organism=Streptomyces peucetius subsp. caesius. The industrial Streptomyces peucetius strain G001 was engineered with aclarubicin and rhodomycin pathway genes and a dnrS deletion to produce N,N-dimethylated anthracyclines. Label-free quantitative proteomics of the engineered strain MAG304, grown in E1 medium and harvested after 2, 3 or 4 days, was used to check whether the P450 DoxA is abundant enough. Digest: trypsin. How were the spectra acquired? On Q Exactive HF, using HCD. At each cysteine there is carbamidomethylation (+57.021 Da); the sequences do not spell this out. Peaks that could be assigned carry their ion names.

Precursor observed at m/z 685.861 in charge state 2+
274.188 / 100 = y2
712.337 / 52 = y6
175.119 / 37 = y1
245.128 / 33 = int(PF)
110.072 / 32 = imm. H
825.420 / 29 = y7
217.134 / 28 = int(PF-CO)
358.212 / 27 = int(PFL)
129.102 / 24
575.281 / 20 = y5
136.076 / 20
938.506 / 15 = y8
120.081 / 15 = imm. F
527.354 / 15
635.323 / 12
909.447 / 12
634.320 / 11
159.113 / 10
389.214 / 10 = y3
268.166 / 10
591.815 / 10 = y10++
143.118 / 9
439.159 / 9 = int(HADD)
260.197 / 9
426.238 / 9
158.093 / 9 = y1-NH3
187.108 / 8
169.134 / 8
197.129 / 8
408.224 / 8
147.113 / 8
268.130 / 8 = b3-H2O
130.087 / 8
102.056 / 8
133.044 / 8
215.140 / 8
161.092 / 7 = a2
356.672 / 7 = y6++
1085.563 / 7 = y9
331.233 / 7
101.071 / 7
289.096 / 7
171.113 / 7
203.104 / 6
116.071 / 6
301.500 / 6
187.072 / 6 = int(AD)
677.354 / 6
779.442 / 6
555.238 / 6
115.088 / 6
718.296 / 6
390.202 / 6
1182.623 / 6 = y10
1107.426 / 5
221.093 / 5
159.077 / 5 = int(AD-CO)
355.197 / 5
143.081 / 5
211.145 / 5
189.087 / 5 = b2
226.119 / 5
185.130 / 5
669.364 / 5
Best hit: TSPFLLHADDVR
Reliability: 99%
Explained intensity: 59%
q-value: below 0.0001
Order taken from the database: T1-S2, A8-D9